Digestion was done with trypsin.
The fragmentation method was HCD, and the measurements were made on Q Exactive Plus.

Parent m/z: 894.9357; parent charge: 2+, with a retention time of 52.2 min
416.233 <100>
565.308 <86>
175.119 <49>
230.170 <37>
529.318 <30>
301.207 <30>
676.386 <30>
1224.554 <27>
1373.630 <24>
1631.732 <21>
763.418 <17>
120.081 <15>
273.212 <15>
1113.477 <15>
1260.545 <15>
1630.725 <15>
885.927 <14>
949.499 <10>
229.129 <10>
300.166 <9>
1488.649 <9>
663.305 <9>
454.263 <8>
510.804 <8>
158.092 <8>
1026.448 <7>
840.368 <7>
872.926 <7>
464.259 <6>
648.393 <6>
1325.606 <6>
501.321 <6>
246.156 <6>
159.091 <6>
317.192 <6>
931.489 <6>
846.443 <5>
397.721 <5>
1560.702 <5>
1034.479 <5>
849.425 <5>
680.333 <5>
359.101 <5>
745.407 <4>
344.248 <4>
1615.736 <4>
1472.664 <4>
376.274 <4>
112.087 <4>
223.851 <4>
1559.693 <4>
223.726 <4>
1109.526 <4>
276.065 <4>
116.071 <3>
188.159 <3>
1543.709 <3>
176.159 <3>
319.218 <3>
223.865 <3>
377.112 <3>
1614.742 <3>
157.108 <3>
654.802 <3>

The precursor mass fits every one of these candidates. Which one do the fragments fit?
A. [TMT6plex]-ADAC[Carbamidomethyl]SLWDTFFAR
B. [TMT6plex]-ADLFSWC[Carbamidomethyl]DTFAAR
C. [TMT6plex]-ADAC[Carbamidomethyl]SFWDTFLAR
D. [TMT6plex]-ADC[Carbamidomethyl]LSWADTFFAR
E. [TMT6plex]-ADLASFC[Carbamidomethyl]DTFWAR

The answer is B. The matched b and y ions number 8 for A, 24 for B, 8 for C, 8 for D and 11 for E.

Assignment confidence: 99%
Explained peaks: [(175.119, "y(1)+ +R"), (246.156, "y(2)+ +A"), (317.192, "y(3)+ +A"), (464.259, "y(4)+ +F"), (565.308, "y(5)+ +T"), (680.333, "y(6)+ +D"), (840.368, "y(7)+ +C[Carbamidomethyl]"), (1026.448, "y(8)+ +W"), (1113.477, "y(9)+ +S"), (1260.545, "y(10)+ +F"), (1373.630, "y(11)+ +L"), (1488.649, "y(12)+ +D"), (301.207, "b(1)+ +[TMT6plex]-A"), (416.233, "b(2)+ +D"), (529.318, "b(3)+ +L"), (676.386, "b(4)+ +F"), (763.418, "b(5)+ +S"), (949.499, "b(6)+ +W"), (1109.526, "b(7)+ +C[Carbamidomethyl]"), (1224.554, "b(8)+ +D"), (1325.606, "b(9)+ +T"), (1472.664, "b(10)+ +F"), (1543.709, "b(11)+ +A"), (1614.742, "b(12)+ +A"), (157.108, "y(1)-H2O+"), (158.092, "y(1)-NH3+"), (229.129, "y(2)-NH3+"), (300.166, "y(3)-NH3+"), (663.305, "y(6)-NH3+"), (745.407, "b(5)-H2O+"), (931.489, "b(6)-H2O+"), (273.212, "a(1)+"), (501.321, "a(3)+"), (648.393, "a(4)+"), (885.927, "precursor-H2O++"), (276.065, "internal C[Carbamidomethyl]D"), (359.101, "internal C[Carbamidomethyl]DT-H2O"), (377.112, "internal C[Carbamidomethyl]DT"), (112.087, "imm R-NH3"), (120.081, "imm F"), (159.091, "imm W"), (230.170, "whole tag"), (1615.736, "b(12)+ iso1")]